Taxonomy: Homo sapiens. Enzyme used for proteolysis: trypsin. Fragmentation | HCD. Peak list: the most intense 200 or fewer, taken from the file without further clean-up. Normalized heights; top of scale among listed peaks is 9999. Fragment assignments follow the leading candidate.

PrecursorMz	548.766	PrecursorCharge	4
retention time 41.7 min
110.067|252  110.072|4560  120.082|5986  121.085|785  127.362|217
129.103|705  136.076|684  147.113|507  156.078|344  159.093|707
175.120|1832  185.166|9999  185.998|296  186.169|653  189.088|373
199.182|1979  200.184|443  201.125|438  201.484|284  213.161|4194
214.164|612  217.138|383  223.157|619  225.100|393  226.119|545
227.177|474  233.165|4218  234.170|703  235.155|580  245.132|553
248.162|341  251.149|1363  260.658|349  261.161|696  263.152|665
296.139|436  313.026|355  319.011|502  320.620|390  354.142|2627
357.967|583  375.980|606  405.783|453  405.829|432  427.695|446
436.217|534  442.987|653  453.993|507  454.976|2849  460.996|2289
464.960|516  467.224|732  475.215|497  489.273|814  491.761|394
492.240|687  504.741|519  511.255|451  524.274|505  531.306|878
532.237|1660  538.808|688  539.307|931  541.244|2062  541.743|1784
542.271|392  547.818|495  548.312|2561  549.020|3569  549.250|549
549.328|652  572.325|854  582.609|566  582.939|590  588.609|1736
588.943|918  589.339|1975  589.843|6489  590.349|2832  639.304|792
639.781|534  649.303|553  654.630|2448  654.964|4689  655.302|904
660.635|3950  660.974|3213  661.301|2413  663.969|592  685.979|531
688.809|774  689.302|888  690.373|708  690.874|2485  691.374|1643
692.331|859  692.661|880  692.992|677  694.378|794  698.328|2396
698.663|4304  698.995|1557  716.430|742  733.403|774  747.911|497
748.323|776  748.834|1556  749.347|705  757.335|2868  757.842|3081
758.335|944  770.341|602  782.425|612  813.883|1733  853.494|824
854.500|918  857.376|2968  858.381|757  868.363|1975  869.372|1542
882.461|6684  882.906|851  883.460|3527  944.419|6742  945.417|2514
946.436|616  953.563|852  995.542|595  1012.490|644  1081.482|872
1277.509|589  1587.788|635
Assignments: y1 +R (175.120); y3 +WM (492.240); y4 +F (639.304); y5 +M (770.341); y6 +S (857.376); y7 +S (944.419); y8 +H (1081.482); y8²⁺ (541.244); y11²⁺ +TGH (688.809); y12²⁺ +H (757.335); y13²⁺ +I (813.883); y14³⁺ +H (588.609); y16³⁺ +TN(+0.98) (660.635); y17³⁺ +L (698.328); b2 +VL (213.161); y3-NH3 (475.215); y8-H2O²⁺ (532.237); y12-H2O²⁺ (748.323); y12-NH3²⁺ (748.834); a2 (185.166); HTG internal (296.139); TN(+0.98)H internal (354.142); LTN(+0.98)H internal (467.224); imm. H (110.072); imm. F (120.082); imm. W (159.093); imm. F iso1 (121.085); a2 iso1 (186.169); b2 iso1 (214.164); y8²⁺ iso1 (541.743); y14³⁺ iso1 (588.943); y16³⁺ iso1 (660.974); y17³⁺ iso1 (698.663); y17³⁺ iso2 (698.995); y12²⁺ iso1 (757.842); y6 iso1 (858.381); y7 iso1 (945.417)
Peptide call: VLTN(+0.98)HIHTGHHSSMFWMR
Reliability: 98%
Next best: nothing close
PTMs: deamidation on N4 | Calculated monoisotopic mass: 2191.0204 Da | Matched intensity: 45% | Bonds covered: 13 of 17 | Taxon: Homo sapiens